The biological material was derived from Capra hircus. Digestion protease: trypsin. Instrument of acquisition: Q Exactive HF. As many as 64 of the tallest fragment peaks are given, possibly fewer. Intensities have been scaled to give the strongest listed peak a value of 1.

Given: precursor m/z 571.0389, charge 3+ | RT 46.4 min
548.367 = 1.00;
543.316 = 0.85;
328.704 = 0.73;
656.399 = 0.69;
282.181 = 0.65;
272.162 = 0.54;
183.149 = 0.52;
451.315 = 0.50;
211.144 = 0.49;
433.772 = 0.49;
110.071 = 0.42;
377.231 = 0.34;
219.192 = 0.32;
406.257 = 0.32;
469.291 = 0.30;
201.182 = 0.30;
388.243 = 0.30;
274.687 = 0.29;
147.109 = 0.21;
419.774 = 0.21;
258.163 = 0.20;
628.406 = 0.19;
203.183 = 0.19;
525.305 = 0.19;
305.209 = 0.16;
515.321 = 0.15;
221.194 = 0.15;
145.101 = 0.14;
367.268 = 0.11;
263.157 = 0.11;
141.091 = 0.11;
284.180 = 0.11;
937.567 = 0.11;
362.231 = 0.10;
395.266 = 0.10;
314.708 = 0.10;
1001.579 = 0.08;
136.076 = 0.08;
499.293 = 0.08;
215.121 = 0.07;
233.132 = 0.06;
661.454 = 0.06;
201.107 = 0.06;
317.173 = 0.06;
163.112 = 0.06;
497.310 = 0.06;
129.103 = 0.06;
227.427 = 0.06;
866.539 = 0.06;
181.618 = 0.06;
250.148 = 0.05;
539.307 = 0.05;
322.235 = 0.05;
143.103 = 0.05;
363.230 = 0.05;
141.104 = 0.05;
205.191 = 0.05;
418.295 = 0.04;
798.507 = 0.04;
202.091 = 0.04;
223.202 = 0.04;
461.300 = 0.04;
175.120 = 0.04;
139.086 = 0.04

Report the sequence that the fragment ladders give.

The 3+ precursor ion, m/z 571.0389, has neutral mass 1710.095 Da.

y ladder from the C-terminus, baseline water + proton = 19.018:
y1 451.315: +432.297 = K(+304.21)
y2 548.367: +97.052 = P
y3 661.454: +113.087 = L/I
Delta (MH+ - last y): 1049.65 = a gap, not read here

With a proton (1.007) as the starting point, the b ladder from the N-terminus reads:
b1 406.257: +405.250 = T with the terminal +304.21
b2 543.316: +137.059 = H
b3 656.399: +113.083 = L/I
b5 866.539: +210.140 = a gap that may be L/I + P (this step gives no order)
b6 937.567: +71.028 = A

Joining the ladders at b 937.567 and y 661.454: 113.09 = L/I

The steps fix [iTRAQ8plex]-THL[210.140 Da]ALLPK[iTRAQ8plex], where a mass stands for residues that they leave open. L = Leu or Ile.

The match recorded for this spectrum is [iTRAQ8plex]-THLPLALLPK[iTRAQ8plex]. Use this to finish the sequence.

210.140: PL, 210.137 by calculation
The peptide's calculated mass is 1710.102 Da.

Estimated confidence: 0.99
Ions assigned: imm. H 110.07 | LP-28 internal 183.15 | LP internal 211.14 | b2-18^2 263.16 | b2^2 272.16 | y2^2 274.69 | PLA internal 282.18 | tag ion 305.21 | b3^2 328.70 | b4^2 377.23 | LPLA internal 395.27 | b1 406.26 | b5^2 433.77 | y1 451.32 | b6^2 469.29 | a2 515.32 | b2-18 525.31 | b2 543.32 | y2 548.37 | a3 628.41 | b3 656.40 | y3 661.45 | b5 866.54 | b6 937.57